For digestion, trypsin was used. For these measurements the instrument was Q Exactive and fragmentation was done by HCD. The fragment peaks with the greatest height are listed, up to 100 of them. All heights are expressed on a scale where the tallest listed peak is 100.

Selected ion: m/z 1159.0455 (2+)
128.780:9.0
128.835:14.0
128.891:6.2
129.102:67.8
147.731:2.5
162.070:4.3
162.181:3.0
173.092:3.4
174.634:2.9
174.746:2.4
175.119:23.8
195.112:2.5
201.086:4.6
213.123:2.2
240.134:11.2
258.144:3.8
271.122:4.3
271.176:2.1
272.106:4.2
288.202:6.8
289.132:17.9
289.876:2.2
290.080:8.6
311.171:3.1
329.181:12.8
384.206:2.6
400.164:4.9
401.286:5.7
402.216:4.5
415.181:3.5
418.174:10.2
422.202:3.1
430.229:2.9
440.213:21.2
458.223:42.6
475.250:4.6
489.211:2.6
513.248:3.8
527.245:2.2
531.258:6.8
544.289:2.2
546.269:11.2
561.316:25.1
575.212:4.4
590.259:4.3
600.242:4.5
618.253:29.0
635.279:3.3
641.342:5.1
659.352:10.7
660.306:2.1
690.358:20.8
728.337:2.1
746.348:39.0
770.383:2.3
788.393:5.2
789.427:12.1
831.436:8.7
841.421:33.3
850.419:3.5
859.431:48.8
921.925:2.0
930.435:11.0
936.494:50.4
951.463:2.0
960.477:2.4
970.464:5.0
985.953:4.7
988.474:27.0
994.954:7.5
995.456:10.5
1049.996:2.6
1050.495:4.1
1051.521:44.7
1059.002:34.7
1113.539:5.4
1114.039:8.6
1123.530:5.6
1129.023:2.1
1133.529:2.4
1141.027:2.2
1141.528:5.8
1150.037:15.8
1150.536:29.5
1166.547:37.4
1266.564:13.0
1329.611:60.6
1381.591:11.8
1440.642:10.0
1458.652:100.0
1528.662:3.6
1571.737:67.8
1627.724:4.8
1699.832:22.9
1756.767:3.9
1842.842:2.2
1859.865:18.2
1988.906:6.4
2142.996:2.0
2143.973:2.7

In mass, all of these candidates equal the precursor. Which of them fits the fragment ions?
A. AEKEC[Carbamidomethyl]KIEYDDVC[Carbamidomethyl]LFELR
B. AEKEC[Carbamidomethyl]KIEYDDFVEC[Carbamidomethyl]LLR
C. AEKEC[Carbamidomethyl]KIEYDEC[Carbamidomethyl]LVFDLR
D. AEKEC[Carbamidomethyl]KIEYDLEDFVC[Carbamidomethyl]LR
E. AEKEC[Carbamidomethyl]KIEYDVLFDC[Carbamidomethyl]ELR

(B)
The matched b and y ions number 26 for A, 32 for B, 24 for C, 24 for D and 24 for E.

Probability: 0.99
Fragment annotation: {"173.092": "a2", "175.119": "y1", "201.086": "b2", "240.134": "internal-EK-H2O", "258.144": "internal-EK", "271.176": "y2-NH3", "288.202": "y2", "289.132": "internal-C[Carbamidomethyl]K", "290.080": "internal-EC[Carbamidomethyl]", "311.171": "b3-H2O", "329.181": "b3", "400.164": "internal-KEC[Carbamidomethyl]-H2O", "401.286": "y3", "402.216": "internal-C[Carbamidomethyl]KI", "418.174": "internal-KEC[Carbamidomethyl]", "430.229": "a4", "440.213": "b4-H2O", "458.223": "b4", "531.258": "internal-EC[Carbamidomethyl]KI", "544.289": "y4-NH3", "546.269": "internal-KEC[Carbamidomethyl]K", "561.316": "y4", "590.259": "a5", "600.242": "b5-H2O", "618.253": "b5", "690.358": "y5", "728.337": "b6-H2O", "746.348": "b6", "789.427": "y6", "831.436": "a7", "841.421": "b7-H2O", "850.419": "y13(2+)", "859.431": "b7", "921.925": "y14-NH3(2+)", "930.435": "y14(2+)", "936.494": "y7", "960.477": "a8", "970.464": "b8-H2O", "985.953": "y15-H2O(2+)", "988.474": "b8", "994.954": "y15(2+)", "995.456": "y15(2+) isotope", "1049.996": "y16-H2O(2+)", "1050.495": "y16-NH3(2+)", "1051.521": "y8", "1059.002": "y16(2+)", "1123.530": "y17(2+)", "1133.529": "b9-H2O", "1150.037": "prec-H2O(2+)", "1150.536": "prec-NH3(2+)", "1166.547": "y9", "1266.564": "b10", "1329.611": "y10", "1381.591": "b11", "1440.642": "y11-H2O", "1458.652": "y11", "1528.662": "b12", "1571.737": "y12", "1627.724": "b13", "1699.832": "y13", "1756.767": "b14", "1842.842": "y14-NH3", "1859.865": "y14", "1988.906": "y15"}